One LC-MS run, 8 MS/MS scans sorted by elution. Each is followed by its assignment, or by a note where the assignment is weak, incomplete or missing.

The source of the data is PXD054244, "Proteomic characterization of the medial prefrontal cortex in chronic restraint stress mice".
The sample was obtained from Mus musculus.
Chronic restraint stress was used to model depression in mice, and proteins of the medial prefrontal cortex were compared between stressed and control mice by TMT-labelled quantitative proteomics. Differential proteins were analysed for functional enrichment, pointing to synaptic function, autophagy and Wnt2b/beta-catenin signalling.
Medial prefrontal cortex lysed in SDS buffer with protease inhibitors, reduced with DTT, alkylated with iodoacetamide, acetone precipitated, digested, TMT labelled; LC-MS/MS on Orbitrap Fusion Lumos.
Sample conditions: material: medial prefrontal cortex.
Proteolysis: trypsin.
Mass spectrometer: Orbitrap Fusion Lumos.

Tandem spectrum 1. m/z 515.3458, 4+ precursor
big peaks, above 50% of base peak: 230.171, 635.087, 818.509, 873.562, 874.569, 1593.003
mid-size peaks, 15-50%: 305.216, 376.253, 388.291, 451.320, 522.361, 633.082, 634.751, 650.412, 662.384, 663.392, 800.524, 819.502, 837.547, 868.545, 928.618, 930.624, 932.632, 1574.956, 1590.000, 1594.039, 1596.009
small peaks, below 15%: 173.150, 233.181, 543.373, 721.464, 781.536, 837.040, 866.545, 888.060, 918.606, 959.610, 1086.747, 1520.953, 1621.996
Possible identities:
1. (tmtpro)-AK(tmtpro)K(tmtpro)PAGAAK(tmtpro) 99%
Mods: a TMTpro tag on the N-terminus, a TMTpro tag on K2, a TMTpro tag on K3 and a TMTpro tag on K9 | Precursor neutral mass: 2057.354 Da | Order not shown by the fragments: G6-A7
Fragment assignments: [(305.216, "whole tag"), (376.253, "b1"), (451.320, "y1"), (522.361, "y2"), (650.412, "y4"), (721.464, "y5"), (818.509, "y6")]

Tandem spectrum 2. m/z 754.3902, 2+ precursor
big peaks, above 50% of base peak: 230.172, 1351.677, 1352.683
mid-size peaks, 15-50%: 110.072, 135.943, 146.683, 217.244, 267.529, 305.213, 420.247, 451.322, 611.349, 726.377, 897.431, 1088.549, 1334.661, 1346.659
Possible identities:
1. (tmtpro)-DGTGFDC(cam)K(tmtpro) 99%
Mods: a TMTpro tag on the N-terminus, carbamidomethylation on C7 and a TMTpro tag on K8 | Organism: Mus musculus | Precursor neutral mass: 1506.766 Da | Order not shown by the fragments: G2-F5
Fragment assignments: [(420.247, "b1"), (451.322, "y1"), (611.349, "y2"), (726.377, "y3"), (897.431, "b6"), (1088.549, "y7")]

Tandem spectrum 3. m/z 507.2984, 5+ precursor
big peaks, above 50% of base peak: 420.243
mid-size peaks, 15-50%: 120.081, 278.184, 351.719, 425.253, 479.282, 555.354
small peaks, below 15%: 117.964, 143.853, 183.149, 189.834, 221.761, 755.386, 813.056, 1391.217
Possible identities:
1. (tmtpro)-HLVQDVK(tmtpro)QHTLLSSYR 60%
Precursor neutral mass: 2531.456 Da
Fragment assignments: [(278.184, "b2²⁺"), (420.243, "y7²⁺"), (555.354, "b2")]

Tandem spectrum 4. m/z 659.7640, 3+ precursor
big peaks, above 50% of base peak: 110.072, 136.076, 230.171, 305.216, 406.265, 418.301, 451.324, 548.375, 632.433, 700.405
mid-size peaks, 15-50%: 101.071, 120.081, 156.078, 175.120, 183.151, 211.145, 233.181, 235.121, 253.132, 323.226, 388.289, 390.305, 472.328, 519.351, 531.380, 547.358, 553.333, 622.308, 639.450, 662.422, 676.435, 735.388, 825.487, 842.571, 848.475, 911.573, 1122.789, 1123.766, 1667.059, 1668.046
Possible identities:
1. (tmtpro)-TFFPLALK(tmtpro)K(tmtpro) 98%
Mods: a TMTpro tag on the N-terminus, a TMTpro tag on K8 and a TMTpro tag on K9 | Organism: Mus musculus | Precursor neutral mass: 1976.270 Da | Order not shown by the fragments: P4-K8
Fragment assignments: [(120.081, "Imm-F"), (305.216, "whole tag"), (406.265, "b1"), (451.324, "y1"), (553.333, "b2"), (639.450, "y6²⁺"), (700.405, "b3")]

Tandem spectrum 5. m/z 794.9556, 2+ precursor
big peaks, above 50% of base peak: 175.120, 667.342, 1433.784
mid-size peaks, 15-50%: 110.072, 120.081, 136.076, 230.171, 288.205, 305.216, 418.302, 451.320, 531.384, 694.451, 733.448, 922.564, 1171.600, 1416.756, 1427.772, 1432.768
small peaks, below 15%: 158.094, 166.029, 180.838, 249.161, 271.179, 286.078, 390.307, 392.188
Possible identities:
1. (tmtpro)-ILYLDYSEIR 99%
Mods: a TMTpro tag on the N-terminus | Organism: Mus musculus | Precursor neutral mass: 1587.897 Da | Order not shown by the fragments: L4-D5, Y6-E8
Fragment assignments: [(136.076, "Imm-Y"), (158.094, "y1-NH3"), (175.120, "y1"), (271.179, "y2-NH3"), (288.205, "y2"), (305.216, "whole tag"), (390.307, "a1"), (418.302, "b1"), (531.384, "b2"), (667.342, "y5"), (694.451, "b3"), (922.564, "b5"), (1171.600, "y9")]

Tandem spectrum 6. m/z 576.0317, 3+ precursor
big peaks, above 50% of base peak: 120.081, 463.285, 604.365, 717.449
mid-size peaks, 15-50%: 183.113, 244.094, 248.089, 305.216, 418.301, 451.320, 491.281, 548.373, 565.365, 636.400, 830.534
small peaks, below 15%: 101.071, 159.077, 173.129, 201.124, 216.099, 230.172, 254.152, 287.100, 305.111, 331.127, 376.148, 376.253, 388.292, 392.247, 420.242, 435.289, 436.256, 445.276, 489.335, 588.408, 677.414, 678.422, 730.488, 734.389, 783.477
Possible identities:
1. (tmtpro)-DAIILIFANK(tmtpro) 95%
Mods: a TMTpro tag on the N-terminus and a TMTpro tag on K10 | Precursor neutral mass: 1725.073 Da | Order not shown by the fragments: none
Fragment assignments: [(120.081, "Imm-F"), (305.216, "whole tag"), (392.247, "a1"), (420.242, "b1"), (451.320, "y1"), (463.285, "a2"), (491.281, "b2"), (565.365, "y2"), (604.365, "b3"), (636.400, "y3"), (717.449, "b4"), (783.477, "y4"), (830.534, "b5")]

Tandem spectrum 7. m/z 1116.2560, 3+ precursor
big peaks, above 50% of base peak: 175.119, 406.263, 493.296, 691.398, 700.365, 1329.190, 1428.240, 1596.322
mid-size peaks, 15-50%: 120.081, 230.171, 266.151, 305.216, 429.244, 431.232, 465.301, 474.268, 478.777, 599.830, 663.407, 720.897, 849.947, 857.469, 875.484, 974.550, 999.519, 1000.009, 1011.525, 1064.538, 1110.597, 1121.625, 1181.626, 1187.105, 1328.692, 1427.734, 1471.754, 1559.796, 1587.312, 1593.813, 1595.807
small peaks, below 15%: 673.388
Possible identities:
1. (tmtpro)-TSPTPSVFVELGEEELEAVTARPEAVER 90%
Mods: a TMTpro tag on the N-terminus | Organism: Mus musculus | Precursor neutral mass: 3345.746 Da | Order not shown by the fragments: P3-T4, P5-S6, V9-E10, L11-E13, L16-E17, A18-R22, P23-E24, A25-E27
Fragment assignments: [(120.081, "Imm-F"), (175.119, "y1"), (305.216, "whole tag"), (406.263, "b1"), (431.232, "int PSVF"), (465.301, "a2"), (474.268, "y4"), (493.296, "b2"), (599.830, "y11²⁺"), (663.407, "a4"), (673.388, "b4-H2O"), (691.398, "b4"), (700.365, "y6"), (720.897, "y13²⁺"), (849.947, "y15²⁺"), (857.469, "b6-H2O"), (875.484, "b6"), (974.550, "b7"), (999.519, "y18²⁺"), (1011.525, "y9-NH3"), (1110.597, "y10-NH3"), (1121.625, "b8"), (1181.626, "y11-NH3"), (1187.105, "y21²⁺"), (1328.692, "y24²⁺"), (1329.190, "y24²⁺+i"), (1427.734, "y26²⁺"), (1428.240, "b24-H2O²⁺")]

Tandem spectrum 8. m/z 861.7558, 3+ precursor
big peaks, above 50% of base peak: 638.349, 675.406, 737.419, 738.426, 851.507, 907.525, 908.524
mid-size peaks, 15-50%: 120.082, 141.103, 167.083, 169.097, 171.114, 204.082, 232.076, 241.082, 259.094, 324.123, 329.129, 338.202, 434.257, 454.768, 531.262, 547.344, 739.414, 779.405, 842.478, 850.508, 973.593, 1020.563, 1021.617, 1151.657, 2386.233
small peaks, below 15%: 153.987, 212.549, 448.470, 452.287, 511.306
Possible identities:
1. (tmtpro)-ELQGC(cam)GTDDDVAM(ox)C(cam)FIK(tmtpro) 60%
Precursor neutral mass: 2582.246 Da
Fragment assignments: [(120.082, "Imm-F"), (434.257, "b1"), (547.344, "b2"), (675.406, "b3")]